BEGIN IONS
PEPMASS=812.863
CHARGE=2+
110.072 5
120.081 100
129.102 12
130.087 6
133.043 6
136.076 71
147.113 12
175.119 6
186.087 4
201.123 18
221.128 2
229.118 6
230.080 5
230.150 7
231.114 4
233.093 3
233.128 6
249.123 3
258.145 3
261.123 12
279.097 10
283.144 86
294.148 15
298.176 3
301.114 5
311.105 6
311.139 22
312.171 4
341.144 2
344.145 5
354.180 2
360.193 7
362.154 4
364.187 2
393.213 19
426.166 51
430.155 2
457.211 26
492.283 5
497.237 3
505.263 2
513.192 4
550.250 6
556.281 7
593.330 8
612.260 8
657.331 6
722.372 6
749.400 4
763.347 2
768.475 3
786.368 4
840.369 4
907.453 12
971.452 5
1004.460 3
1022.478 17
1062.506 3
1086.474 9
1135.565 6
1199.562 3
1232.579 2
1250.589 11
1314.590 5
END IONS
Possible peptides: {"FYDIDGQETVYM(ox)K": "99%"}
Elemental formula: C73H105N15O25S; Calculated mass: 1623.7127 Da; Intensity explained: 83%; Bond coverage: 10 of 12; Neutral mass: 1623.711 Da
Fragment annotation:
m/z 120.08: imm. F
m/z 129.10: y1-H2O
m/z 130.09: y1-NH3
m/z 136.08: imm. Y
m/z 147.11: y1
m/z 186.09: int GQ
m/z 201.12: int TV
m/z 229.12: int DI
m/z 230.15: y2-CH4SO
m/z 279.10: int YD
m/z 283.14: a2
m/z 294.15: y2
m/z 301.11: int DGQ
m/z 311.11: int YM(ox)
m/z 311.14: b2
m/z 344.15: int DID
m/z 364.19: int TVY
m/z 393.21: y3-CH4SO
m/z 426.17: b3
m/z 430.16: int DGQE
m/z 457.21: y3
m/z 492.28: y4-CH4SO
m/z 556.28: y4
m/z 593.33: y5-CH4SO
m/z 657.33: y5
m/z 722.37: y6-CH4SO
m/z 786.37: y6
m/z 907.45: y8-CH4SO
m/z 971.45: y8
m/z 1022.48: y9-CH4SO
m/z 1086.47: y9
m/z 1135.57: y10-CH4SO
m/z 1199.56: y10
m/z 1250.59: y11-CH4SO
m/z 1314.59: y11

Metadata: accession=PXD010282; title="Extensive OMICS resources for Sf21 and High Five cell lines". Organisms in this study: Spodoptera frugiperda and Trichoplusia ni. Digestion enzyme: trypsin. Fragment peaks have been charge-reduced to 1+ wherever their charge could be determined.